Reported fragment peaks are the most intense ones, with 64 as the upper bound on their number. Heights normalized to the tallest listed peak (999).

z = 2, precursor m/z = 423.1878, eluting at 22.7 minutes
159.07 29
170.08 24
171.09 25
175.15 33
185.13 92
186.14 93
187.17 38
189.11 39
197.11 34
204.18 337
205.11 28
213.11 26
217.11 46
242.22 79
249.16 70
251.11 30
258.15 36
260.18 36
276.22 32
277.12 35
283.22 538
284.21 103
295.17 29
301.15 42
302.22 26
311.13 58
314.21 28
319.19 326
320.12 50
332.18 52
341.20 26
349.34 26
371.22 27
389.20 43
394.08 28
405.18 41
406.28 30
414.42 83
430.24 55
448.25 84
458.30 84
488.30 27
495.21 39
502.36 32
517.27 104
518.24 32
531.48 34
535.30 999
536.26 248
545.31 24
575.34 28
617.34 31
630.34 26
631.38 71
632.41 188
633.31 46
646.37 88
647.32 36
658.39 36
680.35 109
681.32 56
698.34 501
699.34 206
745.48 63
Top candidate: FYSEDGK (firm)
Modified residues: none
Monoisotopic mass: 844.3603 Da
Explained intensity: 63%
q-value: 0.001
Measured neutral mass: 844.361 Da
Assigned peaks: 535.30: y5, 283.22: a2, 698.34: y6, 204.18: y2, 319.19: y3, 536.26: y5 13C, 699.34: b6, 680.35: y6-H2O, 517.27: y5-H2O, 186.14: y2-H2O, 448.25: y4, 414.42: parent-H2O^2+, 311.13: b2, 430.24: y4-H2O, 301.15: y3-H2O

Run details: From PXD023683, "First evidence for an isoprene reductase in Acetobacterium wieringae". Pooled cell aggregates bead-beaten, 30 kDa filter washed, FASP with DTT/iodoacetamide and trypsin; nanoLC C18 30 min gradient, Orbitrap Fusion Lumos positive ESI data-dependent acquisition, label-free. Sample details: organism: enrichment culture (Acetobacterium wieringae and Comamonas sp.); material: cells; medium: H2/bicarbonate minimal medium; treatment: no isoprene; time: 10 days. Protein cleavage by trypsin. MS instrument: Orbitrap Fusion Lumos | fragmentation: HCD. MS2 resolution: low (0.5 m/z tolerance).